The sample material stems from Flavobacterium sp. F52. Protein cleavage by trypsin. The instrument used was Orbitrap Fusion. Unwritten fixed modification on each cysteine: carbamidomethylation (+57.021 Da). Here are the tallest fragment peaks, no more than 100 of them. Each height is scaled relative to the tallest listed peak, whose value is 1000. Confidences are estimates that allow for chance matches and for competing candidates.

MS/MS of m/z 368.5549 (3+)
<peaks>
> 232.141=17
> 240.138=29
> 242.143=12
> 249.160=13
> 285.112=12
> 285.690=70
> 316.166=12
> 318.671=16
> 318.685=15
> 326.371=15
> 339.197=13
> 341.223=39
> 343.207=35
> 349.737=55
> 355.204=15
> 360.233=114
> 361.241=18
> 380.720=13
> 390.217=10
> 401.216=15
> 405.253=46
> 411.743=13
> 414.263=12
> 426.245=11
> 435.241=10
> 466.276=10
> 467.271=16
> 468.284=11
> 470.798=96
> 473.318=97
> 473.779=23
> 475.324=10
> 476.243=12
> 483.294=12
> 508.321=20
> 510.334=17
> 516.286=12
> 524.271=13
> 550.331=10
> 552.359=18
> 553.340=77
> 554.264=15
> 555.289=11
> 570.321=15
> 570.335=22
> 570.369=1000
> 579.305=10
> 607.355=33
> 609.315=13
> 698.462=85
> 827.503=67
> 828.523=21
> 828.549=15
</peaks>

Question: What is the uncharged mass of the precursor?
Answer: In daltons, 1102.643, from (m/z − 1.00728) × 3.

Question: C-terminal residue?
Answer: That is arginine (R).

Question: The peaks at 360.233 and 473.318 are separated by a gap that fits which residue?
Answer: gap=113.085; residue=leucine or isoleucine (L/I); residue mass=113.084

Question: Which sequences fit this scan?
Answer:
* YLEKPLKGR: 0.99

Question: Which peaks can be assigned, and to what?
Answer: 232.141 = y2 | 360.233 = y3 | 473.318 = y4 | 570.369 = y5 | 285.690 = y5^2 | 698.462 = y6 | 349.737 = y6^2 | 827.503 = y7 | 414.263 = y7^2 | 470.798 = y8^2 | 343.207 = y3-NH3 | 553.340 = y5-NH3 | 341.223 = y6-NH3^2 | 405.253 = y7-H2O^2 | 516.286 = b4-H2O | 249.160 = a2

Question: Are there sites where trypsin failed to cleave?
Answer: The enzyme failed to cut after K7, giving a count of 1.

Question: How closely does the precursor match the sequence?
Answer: Calculation gives m/z 368.5572, hence an error of -6.3 ppm.

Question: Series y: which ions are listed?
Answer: y2, y3, y4, y5, y6, y7 and y8.

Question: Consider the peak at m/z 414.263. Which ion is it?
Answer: m/z 414.263 is due to y7^2, that is, the last 7 residues (EKPLKGR), charge 2+.